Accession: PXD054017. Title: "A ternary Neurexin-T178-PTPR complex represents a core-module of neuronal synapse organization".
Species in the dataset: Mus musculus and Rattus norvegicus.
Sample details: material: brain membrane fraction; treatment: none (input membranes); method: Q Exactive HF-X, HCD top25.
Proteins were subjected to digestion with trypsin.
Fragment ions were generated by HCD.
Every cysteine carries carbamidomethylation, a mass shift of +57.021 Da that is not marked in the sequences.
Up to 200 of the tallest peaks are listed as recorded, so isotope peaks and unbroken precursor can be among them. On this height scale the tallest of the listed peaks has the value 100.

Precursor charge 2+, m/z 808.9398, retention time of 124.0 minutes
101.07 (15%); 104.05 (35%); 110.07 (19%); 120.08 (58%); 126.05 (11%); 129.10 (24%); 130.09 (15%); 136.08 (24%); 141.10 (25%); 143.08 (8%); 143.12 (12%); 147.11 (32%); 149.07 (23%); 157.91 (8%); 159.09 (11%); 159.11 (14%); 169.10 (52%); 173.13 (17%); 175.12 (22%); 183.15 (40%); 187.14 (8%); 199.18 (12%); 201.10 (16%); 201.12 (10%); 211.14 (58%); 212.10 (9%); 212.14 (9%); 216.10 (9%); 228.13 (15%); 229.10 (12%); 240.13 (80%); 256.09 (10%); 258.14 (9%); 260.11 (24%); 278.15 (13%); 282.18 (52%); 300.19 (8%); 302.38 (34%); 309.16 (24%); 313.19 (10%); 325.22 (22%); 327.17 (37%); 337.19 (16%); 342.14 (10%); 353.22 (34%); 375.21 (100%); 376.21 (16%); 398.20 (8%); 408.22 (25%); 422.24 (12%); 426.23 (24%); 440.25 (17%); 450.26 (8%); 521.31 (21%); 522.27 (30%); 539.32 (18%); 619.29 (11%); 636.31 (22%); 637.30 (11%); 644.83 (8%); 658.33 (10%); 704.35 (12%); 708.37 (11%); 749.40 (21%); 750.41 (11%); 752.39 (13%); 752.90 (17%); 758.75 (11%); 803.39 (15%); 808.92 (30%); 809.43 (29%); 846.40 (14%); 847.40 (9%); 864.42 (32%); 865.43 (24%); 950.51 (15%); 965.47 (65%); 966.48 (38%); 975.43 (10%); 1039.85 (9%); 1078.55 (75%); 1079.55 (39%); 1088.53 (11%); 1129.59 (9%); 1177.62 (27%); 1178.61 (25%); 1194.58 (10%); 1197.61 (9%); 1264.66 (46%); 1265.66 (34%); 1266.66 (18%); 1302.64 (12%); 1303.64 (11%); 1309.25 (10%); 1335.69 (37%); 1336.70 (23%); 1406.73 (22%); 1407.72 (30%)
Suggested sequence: LPAASVLTDINFPMK - 0.99
Mods: none
Formula: C74H121N17O21S
Theoretical neutral mass: 1615.8644 Da
Error: +0.4 ppm
Bond coverage: 14 of 14
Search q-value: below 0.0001
Measured neutral mass: 1615.865 Da
Peak identities:
- imm(M), 104.05
- imm(F), 120.08
- y1-H2O, 129.10
- y1-NH3, 130.09
- int. PA-CO, 141.10
- int. AA, 143.08
- y1, 147.11
- int. PA, 169.10
- a2, 183.15
- int. PM-CO, 201.10
- b2, 211.14
- int. IN, 228.13
- int. PM, 229.10
- int. PAA, 240.13
- int. ASV, 258.14
- y2, 278.15
- b3, 282.18
- int. SVL, 300.19
- a4, 325.22
- int. PAAS, 327.17
- b4, 353.22
- y3, 375.21
- y3 M+1, 376.21
- b5-H2O, 422.24
- int. PAASV, 426.23
- b5, 440.25
- b6-H2O, 521.31
- y4, 522.27
- b6, 539.32
- y5-NH3, 619.29
- y5, 636.31
- y6, 749.40
- y6 M+1, 750.41
- y14²⁺, 752.39
- y14²⁺ M+1, 752.90
- y7-H2O, 846.40
- y7-H2O M+1, 847.40
- y7, 864.42
- y7 M+1, 865.43
- y8, 965.47
- y8 M+1, 966.48
- y9, 1078.55
- y9 M+1, 1079.55
- y10, 1177.62
- y10 M+1, 1178.61
- y11, 1264.66
- y11 M+1, 1265.66
- y11 M+2, 1266.66
- y12, 1335.69
- y12 M+1, 1336.70
- y13, 1406.73
- y13 M+1, 1407.72